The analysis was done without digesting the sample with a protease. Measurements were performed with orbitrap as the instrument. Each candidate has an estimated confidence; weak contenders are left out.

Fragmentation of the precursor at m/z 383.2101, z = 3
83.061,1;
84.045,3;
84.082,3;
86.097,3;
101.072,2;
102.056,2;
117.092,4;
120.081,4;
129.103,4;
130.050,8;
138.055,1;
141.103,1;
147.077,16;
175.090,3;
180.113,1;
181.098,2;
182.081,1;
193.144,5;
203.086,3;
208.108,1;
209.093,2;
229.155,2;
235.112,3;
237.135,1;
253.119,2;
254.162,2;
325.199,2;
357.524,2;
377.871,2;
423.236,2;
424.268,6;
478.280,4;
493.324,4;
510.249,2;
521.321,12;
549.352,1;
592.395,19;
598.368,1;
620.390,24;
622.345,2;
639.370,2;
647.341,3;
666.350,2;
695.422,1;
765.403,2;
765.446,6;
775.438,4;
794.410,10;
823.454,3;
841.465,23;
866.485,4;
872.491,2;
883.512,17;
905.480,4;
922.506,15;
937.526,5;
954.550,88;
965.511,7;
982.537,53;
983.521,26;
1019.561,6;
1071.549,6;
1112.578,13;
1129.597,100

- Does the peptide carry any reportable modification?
  The answer is no.

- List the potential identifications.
  QPKQRGMRF
Estimated confidence: high, 99%

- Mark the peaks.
  imm(Q-NH3) at 84.045, imm(K-NH3) at 84.082, a1 at 101.072, imm(F) at 120.081, b2-H2O at 208.108, b2-NH3 at 209.093, y4 at 510.249, y5 at 666.350, y6 at 794.410, y7-NH3 at 905.480, y7 at 922.506, b8-NH3 at 965.511, b8 at 982.537, y8 at 1019.561

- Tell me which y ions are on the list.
  y4, y5, y6, y7 and y8.